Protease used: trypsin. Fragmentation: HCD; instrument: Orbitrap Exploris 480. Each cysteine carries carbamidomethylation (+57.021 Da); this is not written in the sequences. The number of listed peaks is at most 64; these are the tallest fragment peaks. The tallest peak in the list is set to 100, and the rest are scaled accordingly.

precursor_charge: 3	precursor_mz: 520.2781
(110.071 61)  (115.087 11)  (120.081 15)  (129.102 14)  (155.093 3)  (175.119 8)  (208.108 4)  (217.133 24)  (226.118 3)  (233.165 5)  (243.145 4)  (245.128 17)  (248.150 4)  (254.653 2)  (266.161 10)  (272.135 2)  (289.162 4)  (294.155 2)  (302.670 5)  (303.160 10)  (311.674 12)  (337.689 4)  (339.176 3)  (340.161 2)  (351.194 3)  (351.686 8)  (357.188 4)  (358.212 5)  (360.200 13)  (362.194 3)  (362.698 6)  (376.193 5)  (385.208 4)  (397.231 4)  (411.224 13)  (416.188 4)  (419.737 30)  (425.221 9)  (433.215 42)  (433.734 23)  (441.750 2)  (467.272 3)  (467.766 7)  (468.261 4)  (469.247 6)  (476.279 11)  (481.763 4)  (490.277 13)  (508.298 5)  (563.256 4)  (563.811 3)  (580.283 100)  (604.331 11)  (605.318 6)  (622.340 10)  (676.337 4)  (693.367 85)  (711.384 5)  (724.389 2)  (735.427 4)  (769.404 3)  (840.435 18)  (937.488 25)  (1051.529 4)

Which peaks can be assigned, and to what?
imm(H) = 110.071, imm(F) = 120.081, y1 = 175.119, y4-H2O++ = 208.108, int PF-CO = 217.133, int KN = 243.145, int PF = 245.128, b2-H2O = 248.150, b4++ = 254.653, b2 = 266.161, y2-NH3 = 272.135, y2 = 289.162, b5-H2O++ = 302.670, b5-NH3++ = 303.160, b5++ = 311.674, b6-H2O++ = 351.194, b6-NH3++ = 351.686, int NKN = 357.188, int PFL = 358.212, b6++ = 360.200, b3-H2O = 362.194, y3 = 376.193, y4-NH3 = 416.188, b7-NH3++ = 425.221, y4 = 433.215, b7++ = 433.734, y8++ = 469.247, b8-NH3++ = 481.763, b8++ = 490.277, b4 = 508.298, y5-NH3 = 563.256, b9++ = 563.811, y5 = 580.283, b5-H2O = 604.331, b5-NH3 = 605.318, b5 = 622.340, y6-NH3 = 676.337, y6 = 693.367, y12++ = 711.384, y7 = 840.435, y8 = 937.488, y9 = 1051.529

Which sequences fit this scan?
#1 HKNKNPFLFGSNR	very high

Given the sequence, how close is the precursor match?
Calculated m/z 520.2794 implies an error of -2.5 ppm.

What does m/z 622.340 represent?
The signal at m/z 622.340 corresponds to b5, namely the first 5 residues (HKNKN), charge 1+.

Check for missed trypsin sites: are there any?
Cleavage was missed after K2 and K4, for a total of 2.